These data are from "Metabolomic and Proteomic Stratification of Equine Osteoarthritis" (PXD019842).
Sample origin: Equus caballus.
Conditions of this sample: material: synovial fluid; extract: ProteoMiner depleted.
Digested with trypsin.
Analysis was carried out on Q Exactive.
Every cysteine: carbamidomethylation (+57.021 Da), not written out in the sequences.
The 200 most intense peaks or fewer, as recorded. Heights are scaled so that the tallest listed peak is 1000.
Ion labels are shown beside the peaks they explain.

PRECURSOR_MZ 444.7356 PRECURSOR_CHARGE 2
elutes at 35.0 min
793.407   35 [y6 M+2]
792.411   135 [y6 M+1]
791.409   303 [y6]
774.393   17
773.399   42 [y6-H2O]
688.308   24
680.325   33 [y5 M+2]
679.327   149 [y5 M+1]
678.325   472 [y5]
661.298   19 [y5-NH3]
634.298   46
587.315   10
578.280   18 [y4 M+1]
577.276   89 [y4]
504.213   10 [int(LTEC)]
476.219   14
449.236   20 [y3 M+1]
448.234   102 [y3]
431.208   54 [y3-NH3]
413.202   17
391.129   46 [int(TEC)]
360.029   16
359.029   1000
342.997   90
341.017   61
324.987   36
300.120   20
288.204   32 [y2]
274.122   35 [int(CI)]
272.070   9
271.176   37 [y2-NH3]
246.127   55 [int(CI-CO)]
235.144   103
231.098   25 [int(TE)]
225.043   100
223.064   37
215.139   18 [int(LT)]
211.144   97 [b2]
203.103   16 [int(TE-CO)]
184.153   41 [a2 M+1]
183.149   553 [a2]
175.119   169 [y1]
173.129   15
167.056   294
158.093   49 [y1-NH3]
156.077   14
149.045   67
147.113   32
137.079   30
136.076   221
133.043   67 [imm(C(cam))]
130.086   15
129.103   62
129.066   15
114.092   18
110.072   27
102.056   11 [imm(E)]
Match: PLTECIR, very high
Modifications: only the fixed ones
Formula: C37H65N11O12S
Mass error: +3.6 ppm
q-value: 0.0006
Neutral mass: 887.457 Da